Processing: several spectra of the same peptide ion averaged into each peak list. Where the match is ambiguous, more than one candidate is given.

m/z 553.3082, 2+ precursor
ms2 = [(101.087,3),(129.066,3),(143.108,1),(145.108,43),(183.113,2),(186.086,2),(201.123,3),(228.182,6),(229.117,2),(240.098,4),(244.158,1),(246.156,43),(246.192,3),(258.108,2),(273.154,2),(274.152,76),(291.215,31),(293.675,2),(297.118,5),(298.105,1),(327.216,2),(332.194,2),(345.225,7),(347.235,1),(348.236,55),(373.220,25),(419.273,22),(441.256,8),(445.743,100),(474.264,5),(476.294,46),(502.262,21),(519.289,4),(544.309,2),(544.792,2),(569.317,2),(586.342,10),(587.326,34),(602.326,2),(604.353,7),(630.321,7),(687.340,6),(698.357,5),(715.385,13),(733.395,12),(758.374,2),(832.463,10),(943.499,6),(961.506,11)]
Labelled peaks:
internal GA	129.066
whole tag	145.108
internal QG	186.086
internal VE-CO	201.123
internal VE	229.117
internal EQ-H2O	240.098
a1	246.156
internal EQ	258.108
b1	274.152
y1	291.215
a2	345.225
y2	348.236
b2	373.220
y3	419.273
a3	474.264
y4	476.294
b3	502.262
precursor-NH3^2	544.792
y5-NH3	587.326
a4	602.326
y5	604.353
b4	630.321
b5	687.340
y6-H2O	715.385
y6	733.395
b6	758.374
y7	832.463
Top hit: [iTRAQ4plex]-EVEQGAGK[iTRAQ4plex] (0.99)
Matched intensity: 73%
Protein: Protein TOC75-3, chloroplastic (TOC75-3, Q9STE8)
Position in protein: 683-690
Stretches of unproven order: none

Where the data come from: The sample derives from Arabidopsis thaliana. Fragmentation: HCD.